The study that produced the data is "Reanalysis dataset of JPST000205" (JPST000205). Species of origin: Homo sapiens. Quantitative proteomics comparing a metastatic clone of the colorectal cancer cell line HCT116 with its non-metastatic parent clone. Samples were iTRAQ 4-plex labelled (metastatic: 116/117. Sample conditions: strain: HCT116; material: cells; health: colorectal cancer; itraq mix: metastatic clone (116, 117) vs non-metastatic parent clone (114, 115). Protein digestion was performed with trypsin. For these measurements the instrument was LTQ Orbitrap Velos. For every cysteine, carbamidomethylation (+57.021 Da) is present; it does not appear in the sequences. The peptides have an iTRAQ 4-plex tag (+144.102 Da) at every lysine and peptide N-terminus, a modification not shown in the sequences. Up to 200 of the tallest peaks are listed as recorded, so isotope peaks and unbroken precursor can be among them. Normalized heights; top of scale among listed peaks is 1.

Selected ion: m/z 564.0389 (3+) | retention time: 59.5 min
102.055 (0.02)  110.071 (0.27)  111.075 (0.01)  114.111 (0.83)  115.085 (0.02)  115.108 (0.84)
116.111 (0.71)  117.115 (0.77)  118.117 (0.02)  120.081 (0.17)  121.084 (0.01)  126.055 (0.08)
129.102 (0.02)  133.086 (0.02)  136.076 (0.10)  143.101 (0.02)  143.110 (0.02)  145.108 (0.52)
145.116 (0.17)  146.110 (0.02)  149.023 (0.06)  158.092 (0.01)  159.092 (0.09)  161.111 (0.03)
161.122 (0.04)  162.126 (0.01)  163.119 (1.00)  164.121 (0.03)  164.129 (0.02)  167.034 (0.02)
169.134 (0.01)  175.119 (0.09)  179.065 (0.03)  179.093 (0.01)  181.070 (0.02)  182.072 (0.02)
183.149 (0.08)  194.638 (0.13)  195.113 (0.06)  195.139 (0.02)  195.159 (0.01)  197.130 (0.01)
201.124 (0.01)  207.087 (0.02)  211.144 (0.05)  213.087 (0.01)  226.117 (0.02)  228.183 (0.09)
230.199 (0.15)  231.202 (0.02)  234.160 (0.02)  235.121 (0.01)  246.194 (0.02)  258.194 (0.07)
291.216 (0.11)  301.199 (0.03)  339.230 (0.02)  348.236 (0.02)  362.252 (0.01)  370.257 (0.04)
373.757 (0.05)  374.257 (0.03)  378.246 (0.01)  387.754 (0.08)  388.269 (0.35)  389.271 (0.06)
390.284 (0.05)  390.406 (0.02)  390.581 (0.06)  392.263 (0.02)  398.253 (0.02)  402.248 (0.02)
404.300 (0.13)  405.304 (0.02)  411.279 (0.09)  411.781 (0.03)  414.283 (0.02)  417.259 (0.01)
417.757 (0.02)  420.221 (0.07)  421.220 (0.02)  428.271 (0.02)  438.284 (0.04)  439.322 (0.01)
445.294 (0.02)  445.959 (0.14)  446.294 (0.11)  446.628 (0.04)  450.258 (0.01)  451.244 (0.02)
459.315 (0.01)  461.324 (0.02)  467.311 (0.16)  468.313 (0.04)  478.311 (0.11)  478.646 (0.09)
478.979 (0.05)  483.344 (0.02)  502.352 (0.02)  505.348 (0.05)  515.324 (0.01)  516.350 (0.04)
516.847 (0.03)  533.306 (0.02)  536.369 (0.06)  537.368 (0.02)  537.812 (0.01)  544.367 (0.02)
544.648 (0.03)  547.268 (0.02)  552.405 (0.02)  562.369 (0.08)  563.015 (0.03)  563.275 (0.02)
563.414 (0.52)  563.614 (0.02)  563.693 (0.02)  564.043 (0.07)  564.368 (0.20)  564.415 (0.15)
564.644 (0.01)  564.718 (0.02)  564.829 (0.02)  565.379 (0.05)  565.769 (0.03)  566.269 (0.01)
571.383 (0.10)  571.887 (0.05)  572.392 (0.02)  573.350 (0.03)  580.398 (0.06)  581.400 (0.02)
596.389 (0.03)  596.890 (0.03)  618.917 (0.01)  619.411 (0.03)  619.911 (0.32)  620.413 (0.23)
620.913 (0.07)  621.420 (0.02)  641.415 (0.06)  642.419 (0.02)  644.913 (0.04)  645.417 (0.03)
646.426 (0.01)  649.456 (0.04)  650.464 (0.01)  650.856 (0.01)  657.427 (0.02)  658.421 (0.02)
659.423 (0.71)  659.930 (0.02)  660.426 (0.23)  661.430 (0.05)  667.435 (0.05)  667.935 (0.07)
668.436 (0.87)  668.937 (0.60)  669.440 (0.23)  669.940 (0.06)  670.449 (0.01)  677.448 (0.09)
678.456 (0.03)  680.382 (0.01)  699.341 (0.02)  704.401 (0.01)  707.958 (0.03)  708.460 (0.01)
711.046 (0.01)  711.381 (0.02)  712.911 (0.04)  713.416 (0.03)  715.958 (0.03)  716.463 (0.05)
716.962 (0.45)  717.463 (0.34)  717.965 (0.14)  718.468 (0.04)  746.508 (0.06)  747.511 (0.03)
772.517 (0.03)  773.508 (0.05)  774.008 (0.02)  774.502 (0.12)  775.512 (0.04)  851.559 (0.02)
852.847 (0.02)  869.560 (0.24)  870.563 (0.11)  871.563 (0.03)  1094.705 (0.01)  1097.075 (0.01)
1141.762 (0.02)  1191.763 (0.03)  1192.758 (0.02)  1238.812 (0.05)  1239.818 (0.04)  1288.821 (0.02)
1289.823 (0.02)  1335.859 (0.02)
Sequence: LPPPKPLPGTLK (confidence 0.99)
Modifications: only the fixed ones
Calculated monoisotopic mass: 1689.0918 Da
Precursor error: +1.8 ppm
Bond coverage: 10 of 11
Protein's organism: Homo sapiens
Neutral mass: 1689.095 Da
Order not shown by the fragments: P6-L7
Identified fragments: tag reporter (114.111), tag reporter (115.108), tag reporter (116.111), tag reporter (117.115), tag reporter 13C (118.117), a1+ (230.199), a1+ 13C (231.202), b1+ (258.194), y1+ (291.216), y6-NH3++ (378.246), y2+ (404.300), y2+ 13C (405.304), b5++ (411.279), b5++ 13C (411.781), y10+++ (445.959), y10+++ 13C (446.294), y10+++ 13C2 (446.628), int(PPK) (467.311), int(PPK) 13C (468.313), y11+++ (478.311), y11+++ 13C (478.646), y11+++ 13C2 (478.979), int(KPL) (483.344), y3+ (505.348), b7++ (516.350), b7++ 13C (516.847), y4+ (562.369), precursor+++ (564.043), int(PPPK) (564.368), y8++ (571.383), y8++ 13C (571.887), y8++ 13C2 (572.392), int(PKPL) (580.398), int(PKPL) 13C (581.400), y9++ (619.911), y9++ 13C (620.413), y9++ 13C2 (620.913), y9++ 13C3 (621.420), y5-H2O+ (641.415), y5-H2O+ 13C (642.419), y5+ (659.423), y5+ 13C (660.426), y5+ 13C2 (661.430), y10++ (668.436), y10++ 13C (668.937), y10++ 13C2 (669.440), y10++ 13C3 (669.940), int(PPKPL) (677.448), int(PPKPL) 13C (678.456), y11-H2O++ (707.958), y11-H2O++ 13C (708.460), y11++ (716.962), y11++ 13C (717.463), y11++ 13C2 (717.965), y11++ 13C3 (718.468), int(PPPKPL) (774.502), int(PPPKPL) 13C (775.512), y7+ (869.560), y7+ 13C (870.563), y7+ 13C2 (871.563), y8+ (1141.762), y9+ (1238.812), y9+ 13C (1239.818), y10+ (1335.859)